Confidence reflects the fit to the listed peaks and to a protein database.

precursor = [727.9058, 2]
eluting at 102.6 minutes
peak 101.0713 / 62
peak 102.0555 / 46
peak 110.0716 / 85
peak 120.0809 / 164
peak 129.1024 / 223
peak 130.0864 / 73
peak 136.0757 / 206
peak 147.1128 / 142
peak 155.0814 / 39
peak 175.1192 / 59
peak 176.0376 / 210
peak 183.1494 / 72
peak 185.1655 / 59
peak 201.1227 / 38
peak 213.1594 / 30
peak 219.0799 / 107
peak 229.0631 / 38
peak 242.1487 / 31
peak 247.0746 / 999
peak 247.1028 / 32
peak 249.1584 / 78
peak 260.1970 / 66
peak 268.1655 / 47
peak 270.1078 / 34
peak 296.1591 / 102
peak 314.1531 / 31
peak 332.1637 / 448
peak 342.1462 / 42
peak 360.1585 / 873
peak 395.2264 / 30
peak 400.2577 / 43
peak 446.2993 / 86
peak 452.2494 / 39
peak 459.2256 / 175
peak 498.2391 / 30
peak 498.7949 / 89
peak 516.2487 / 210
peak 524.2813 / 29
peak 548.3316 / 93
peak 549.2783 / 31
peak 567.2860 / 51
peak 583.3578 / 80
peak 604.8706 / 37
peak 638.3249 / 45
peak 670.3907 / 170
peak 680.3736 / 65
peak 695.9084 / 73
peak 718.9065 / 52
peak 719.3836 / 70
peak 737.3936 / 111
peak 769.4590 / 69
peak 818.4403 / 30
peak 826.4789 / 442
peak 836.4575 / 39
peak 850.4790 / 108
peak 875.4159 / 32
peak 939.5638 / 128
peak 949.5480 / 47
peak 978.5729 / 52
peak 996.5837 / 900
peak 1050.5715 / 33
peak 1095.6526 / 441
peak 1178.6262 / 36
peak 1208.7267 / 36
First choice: (fo)-M(ox)ALVGLGVSHSVLK - 0.90
Matched intensity: 80%
Cleavages seen: 12 of 13
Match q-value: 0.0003
Protein: Cytochrome b-c1 complex subunit 2, mitochondrial (Uqcrc2, Q9DB77)
Location: 218-231
Taxon: Mus musculus
Peaks accounted for: 147.1128 y1, 260.1970 y2, 446.2993 y4, 583.3578 y5, 670.3907 y6, 769.4590 y7, 826.4789 y8, 939.5638 y9, 996.5837 y10, 498.7949 y10++, 1095.6526 y11, 548.3316 y11++, 1208.7267 y12, 604.8706 y12++, 176.0376 b1, 247.0746 b2, 360.1585 b3, 459.2256 b4, 516.2487 b5, 129.1024 y1-H2O, 130.0864 y1-NH3, 978.5729 y10-H2O, 229.0631 b2-H2O, 296.1591 b3-CH4SO, 342.1462 b3-H2O, 395.2264 b4-CH4SO, 452.2494 b5-CH4SO, 498.2391 b5-H2O, 219.0799 a2, 332.1637 a3, 695.9084 p-CH4SO++, 718.9065 p-H2O++, 185.1655 internal LV-CO, 213.1594 internal LV, 110.0716 immonium H

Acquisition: Sampled organism(s): Mus musculus. Conditions of this sample: genotype: wild type; material: heart; extract: integral membrane fraction (carbonate-extracted); time: adult. The enzyme used for digestion was trypsin.